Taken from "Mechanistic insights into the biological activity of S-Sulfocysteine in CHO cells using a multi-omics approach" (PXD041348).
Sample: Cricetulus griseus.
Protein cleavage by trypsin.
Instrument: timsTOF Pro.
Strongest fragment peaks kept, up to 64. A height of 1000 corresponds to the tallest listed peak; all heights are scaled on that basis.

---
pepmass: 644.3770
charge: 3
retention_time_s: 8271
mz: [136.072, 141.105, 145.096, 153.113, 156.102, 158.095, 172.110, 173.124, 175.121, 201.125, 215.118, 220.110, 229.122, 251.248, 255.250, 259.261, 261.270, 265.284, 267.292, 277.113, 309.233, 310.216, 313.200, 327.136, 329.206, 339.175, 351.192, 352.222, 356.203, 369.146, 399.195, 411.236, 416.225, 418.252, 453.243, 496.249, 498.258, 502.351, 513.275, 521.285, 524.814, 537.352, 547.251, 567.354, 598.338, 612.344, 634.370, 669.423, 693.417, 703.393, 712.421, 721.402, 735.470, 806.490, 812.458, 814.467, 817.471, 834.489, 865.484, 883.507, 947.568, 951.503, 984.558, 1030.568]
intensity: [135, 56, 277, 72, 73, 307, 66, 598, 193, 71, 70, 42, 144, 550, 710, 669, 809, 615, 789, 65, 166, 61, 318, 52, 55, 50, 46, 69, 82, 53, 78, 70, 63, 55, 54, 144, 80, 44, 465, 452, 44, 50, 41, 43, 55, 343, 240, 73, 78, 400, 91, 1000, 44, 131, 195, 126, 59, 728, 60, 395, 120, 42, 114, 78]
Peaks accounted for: y(1) at 175.121; y(4) at 416.225; y(5) at 513.275; y(6) at 612.344; y(8) at 812.458; y(9) at 883.507; y(10) at 984.558; b(2) at 521.285; b(3) at 634.370; b(4) at 721.402; b(5) at 834.489; b(6) at 947.568; y(1)-17 at 158.095; y(4)-17 at 399.195; y(5)-17 at 496.249; y(9)-18 at 865.484; b(4)-18 at 703.393; a(5) at 806.490
Ranked matches:
1. (tmtpro)-TDLSLLTATVVPPSGR, very strong, 99%
Modified residues: a TMTpro tag on the N-terminus; Elemental formula: C79[13C]7H148N20[15N]2O27; Theoretical neutral mass: 1930.1060 Da